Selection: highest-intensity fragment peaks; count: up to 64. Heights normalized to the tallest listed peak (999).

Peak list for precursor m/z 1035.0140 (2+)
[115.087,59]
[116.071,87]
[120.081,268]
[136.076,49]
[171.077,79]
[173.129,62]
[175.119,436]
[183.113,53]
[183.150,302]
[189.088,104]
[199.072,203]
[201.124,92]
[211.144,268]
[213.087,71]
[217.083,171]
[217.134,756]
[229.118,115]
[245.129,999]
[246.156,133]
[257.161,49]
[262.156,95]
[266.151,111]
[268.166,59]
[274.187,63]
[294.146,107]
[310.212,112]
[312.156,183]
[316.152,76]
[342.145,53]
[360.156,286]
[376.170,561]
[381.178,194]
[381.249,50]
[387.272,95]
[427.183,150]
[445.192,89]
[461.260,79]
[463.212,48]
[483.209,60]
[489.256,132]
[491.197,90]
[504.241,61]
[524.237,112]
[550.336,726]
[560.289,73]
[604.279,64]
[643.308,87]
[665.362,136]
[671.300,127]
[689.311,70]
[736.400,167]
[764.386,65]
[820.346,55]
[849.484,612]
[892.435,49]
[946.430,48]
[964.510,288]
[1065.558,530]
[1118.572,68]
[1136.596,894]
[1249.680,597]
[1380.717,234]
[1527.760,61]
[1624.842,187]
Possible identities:
#1 ESLDPFMLATDLADYLVR, 99%
Precursor mass error: -2.5 ppm | Backbone bonds with an ion: 14 of 17 | Protein: argininosuccinate lyase (arg-10, Q7S4I8) | Protein positions: 368-385 | Neutral mass: 2068.013 Da
Peak assignments: 245.13 int. PF | 1136.60 y10 | 217.13 int. PF-CO | 550.34 y4 | 849.48 y7 | 1249.68 y11 | 376.17 int. PFM | 1065.56 y9 | 175.12 y1 | 964.51 y8 | 360.16 int. DPF | 120.08 Imm-F | 1380.72 y12 | 199.07 b2-H2O | 1624.84 y14 | 312.16 b3-H2O | 217.08 b2 | 736.40 y6 | 427.18 b4-H2O | 665.36 y5 | 489.26 int. PFML | 671.30 b6-H2O | 229.12 int. LD | 524.24 b5-H2O | 189.09 a2 | 387.27 y3 | 201.12 int. SL | 491.20 int. DPFM | 445.19 b4 | 316.15 int. SLD | 560.29 y10-NH3^2+ | 213.09 int. DP | 689.31 b6 | 274.19 y2 | 173.13 int. SL-CO | 183.11 int. SL-H2O | 257.16 y2-NH3 | 136.08 Imm-Y

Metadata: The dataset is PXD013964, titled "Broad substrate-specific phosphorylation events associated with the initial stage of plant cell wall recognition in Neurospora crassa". The biological material was derived from Neurospora crassa. Conditions of this sample: strain: FGSC 2489; genotype: wild type; medium: Vogel's salts, pre-grown on 2% sucrose; treatment: D-galacturonic acid + L-rhamnose; dose: 1 mM each; time: 2 minute. Digest: trypsin. Acquisition was done on Q Exactive.